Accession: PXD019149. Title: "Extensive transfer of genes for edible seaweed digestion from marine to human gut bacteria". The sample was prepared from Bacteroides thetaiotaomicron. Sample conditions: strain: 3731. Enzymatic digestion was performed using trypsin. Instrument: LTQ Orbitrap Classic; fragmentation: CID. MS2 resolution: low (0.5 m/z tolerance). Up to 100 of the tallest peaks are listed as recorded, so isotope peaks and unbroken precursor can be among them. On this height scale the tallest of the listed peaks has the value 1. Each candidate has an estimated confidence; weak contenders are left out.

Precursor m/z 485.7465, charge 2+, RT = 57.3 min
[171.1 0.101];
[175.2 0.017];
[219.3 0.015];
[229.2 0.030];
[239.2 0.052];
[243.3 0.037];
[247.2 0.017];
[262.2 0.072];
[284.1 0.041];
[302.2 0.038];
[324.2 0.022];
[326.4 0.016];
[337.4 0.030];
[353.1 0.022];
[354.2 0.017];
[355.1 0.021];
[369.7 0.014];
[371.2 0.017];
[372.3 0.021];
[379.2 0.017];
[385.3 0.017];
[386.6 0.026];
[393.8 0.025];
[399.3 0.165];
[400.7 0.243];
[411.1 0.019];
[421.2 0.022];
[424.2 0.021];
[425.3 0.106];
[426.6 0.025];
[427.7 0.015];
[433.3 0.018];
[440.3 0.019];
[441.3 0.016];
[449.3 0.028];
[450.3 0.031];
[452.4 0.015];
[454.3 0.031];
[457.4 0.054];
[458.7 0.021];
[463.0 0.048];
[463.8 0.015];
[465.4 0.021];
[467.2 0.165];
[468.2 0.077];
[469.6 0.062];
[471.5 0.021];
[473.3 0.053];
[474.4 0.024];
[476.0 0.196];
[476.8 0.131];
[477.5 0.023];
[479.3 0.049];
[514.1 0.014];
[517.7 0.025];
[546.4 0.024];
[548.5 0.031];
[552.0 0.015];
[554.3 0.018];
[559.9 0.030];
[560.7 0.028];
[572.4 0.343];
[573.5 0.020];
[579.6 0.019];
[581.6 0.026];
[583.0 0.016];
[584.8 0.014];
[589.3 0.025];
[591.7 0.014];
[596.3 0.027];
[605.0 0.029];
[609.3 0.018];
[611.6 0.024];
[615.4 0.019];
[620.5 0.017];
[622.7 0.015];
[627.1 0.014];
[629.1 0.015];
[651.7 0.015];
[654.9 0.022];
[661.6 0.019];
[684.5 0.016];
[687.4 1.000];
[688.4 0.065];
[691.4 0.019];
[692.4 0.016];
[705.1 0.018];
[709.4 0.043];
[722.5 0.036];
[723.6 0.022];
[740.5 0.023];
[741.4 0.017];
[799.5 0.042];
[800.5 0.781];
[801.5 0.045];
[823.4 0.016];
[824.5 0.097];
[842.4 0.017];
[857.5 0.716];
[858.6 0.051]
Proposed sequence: LGIDFYDK
Confidence: 0.99
Theoretical neutral mass: 969.4807 Da
Measured neutral mass: 969.478 Da
Peak identities:
- 171.1: b2+
- 262.2: y2+
- 399.3: b4+
- 400.7: y6++
- 425.3: y3+
- 546.4: b5+
- 572.4: y4+
- 573.5: y4+ 13C
- 687.4: y5+
- 688.4: y5+ 13C
- 709.4: b6+
- 800.5: y6+
- 801.5: y6+ 13C
- 824.5: b7+
- 857.5: y7+
- 858.6: y7+ 13C